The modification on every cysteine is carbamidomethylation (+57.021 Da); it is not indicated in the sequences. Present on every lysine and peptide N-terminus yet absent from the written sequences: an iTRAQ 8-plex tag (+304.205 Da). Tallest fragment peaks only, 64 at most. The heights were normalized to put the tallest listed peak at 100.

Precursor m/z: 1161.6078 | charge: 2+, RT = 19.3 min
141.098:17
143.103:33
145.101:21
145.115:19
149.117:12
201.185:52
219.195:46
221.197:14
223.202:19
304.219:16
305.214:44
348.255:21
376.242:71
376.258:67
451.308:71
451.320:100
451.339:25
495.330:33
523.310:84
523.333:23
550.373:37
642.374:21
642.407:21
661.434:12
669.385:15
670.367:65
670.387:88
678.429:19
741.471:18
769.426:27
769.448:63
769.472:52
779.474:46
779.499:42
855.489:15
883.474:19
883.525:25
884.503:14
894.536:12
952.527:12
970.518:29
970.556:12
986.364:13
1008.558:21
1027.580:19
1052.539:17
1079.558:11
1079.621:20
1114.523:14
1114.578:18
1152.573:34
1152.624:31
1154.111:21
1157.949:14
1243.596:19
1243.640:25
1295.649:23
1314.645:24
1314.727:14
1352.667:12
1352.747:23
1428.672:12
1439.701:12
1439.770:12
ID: AFFVNSGSEANDTQVK
Match probability: 0.99
PTMs: only the fixed ones | Molecular formula: C88[13C]14H160N26[15N]2O33 | Monoisotopic mass: 2321.2113 Da | Error: -4.4 ppm | Explained intensity: 50% | Order not shown by the fragments: none
Fragment matches: 305.214 = cleaved tag; 348.255 = a(1); 376.242 = b(1); 451.320 = y(1); 495.330 = a(2); 523.310 = b(2); 550.373 = y(2); 642.407 = a(3); 661.434 = y(3)-NH3; 670.387 = b(3); 678.429 = y(3); 769.448 = b(4); 779.499 = y(4); 855.489 = a(5); 883.474 = b(5); 894.536 = y(5); 952.527 = b(6)-H2O; 970.518 = b(6); 1008.558 = y(6); 1027.580 = b(7); 1079.621 = y(7); 1114.578 = b(8); 1152.624 = precursor-H2O^2; 1243.640 = b(9); 1295.649 = y(9); 1314.645 = b(10); 1352.667 = y(10); 1428.672 = b(11); 1439.701 = y(11)

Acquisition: Origin (species): Arachis hypogaea. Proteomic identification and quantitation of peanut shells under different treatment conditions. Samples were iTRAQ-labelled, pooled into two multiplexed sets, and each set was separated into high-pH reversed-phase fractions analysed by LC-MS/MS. Recorded for this sample: run type: fraction series; material: shell; extract: high-pH reversed-phase peptide fraction; itraq channels: mixed treatment conditions. Proteins were proteolysed with trypsin. MS instrument: TripleTOF 5600.